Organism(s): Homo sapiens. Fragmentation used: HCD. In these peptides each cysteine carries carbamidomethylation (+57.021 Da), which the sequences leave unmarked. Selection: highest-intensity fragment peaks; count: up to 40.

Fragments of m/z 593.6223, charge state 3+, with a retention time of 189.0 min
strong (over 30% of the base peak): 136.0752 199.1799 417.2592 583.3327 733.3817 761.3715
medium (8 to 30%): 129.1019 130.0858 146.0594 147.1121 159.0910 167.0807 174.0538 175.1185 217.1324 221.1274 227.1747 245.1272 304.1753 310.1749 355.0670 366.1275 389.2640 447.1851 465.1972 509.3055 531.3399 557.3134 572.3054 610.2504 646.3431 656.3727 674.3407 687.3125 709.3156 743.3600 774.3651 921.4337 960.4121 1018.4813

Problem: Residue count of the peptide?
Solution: A total of 14 residues.

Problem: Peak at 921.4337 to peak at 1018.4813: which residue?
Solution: Observed difference: 97.0476. Matching residue: proline (P). Residue mass: 97.0528.

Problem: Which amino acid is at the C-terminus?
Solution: K, that is, lysine.

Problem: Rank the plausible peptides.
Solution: RFIPCSPFSDYVYK
Confidence: near certain, 99%
Lower-ranked matches: none in contention

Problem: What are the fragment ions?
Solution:
ion	m/z
y1	147.1121
y2	310.1749
y4	572.3054
y6	774.3651
y7	921.4337
y8	1018.4813
b2	304.1753
b3	417.2592
b5	674.3407
b6	761.3715
y1-H2O	129.1019
y1-NH3	130.0858
b6-H2O	743.3600
a3	389.2640
a5	646.3431
a6	733.3817
internal PF-CO	217.1324
internal PF	245.1272
internal SDY	366.1275
internal PFSD	447.1851
internal SDYV	465.1972
internal PFSDY	610.2504
internal PFSDYV	709.3156
immonium Y	136.0752

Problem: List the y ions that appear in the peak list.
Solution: y1, y2, y4, y6, y7 and y8.

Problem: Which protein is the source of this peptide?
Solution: Dihydropyrimidinase-related protein 3 (DPYSL3, Q14195), residues 467 to 480.